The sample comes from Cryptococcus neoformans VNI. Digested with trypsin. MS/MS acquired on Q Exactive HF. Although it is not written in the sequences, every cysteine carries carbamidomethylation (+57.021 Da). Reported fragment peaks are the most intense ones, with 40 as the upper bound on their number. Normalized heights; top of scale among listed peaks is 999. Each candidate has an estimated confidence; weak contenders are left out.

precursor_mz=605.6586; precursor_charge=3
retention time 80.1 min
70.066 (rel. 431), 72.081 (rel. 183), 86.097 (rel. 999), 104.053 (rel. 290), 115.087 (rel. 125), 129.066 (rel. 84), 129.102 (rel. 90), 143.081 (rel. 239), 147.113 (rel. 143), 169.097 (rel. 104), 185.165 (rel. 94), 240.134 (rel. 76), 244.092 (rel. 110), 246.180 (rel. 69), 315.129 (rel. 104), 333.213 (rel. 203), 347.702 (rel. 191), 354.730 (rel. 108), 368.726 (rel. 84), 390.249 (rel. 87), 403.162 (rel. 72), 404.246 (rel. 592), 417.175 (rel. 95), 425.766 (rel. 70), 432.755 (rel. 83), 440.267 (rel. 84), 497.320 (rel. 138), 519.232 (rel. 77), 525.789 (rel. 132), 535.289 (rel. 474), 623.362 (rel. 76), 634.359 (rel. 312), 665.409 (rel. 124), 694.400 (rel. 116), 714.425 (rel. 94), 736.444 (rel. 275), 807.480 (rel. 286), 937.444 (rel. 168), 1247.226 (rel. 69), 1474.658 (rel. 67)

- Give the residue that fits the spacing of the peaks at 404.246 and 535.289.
  They sit 131.043 apart, and that matches methionine (M) (residue mass 131.040).

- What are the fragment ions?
  147.113 [y1 +K], 246.180 [y2 +V], 333.213 [y3 +S], 404.246 [y4 +A], 535.289 [y5 +M], 634.359 [y6 +V], 937.444 [y9 +GDM], 497.320 [b4], 665.409 [b6 +PA], 736.444 [b7 +A], 368.726 [b7 2+], 807.480 [b8 +A], 525.789 [b11 2+ +AGD], 129.102 [y1-H2O], 115.087 [AA-CO internal], 129.066 [AG internal], 143.081 [AA internal], 169.097 [PA internal], 240.134 [PAA internal], 244.092 [AGD internal], 315.129 [AAGD internal], 403.162 [GDMV internal], 70.066 [immonium P], 72.081 [immonium V], 86.097 [immonium L/I], 104.053 [immonium M]

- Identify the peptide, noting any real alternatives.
  LNRLPAAAAGDMVMASVK
Match confidence: 0.99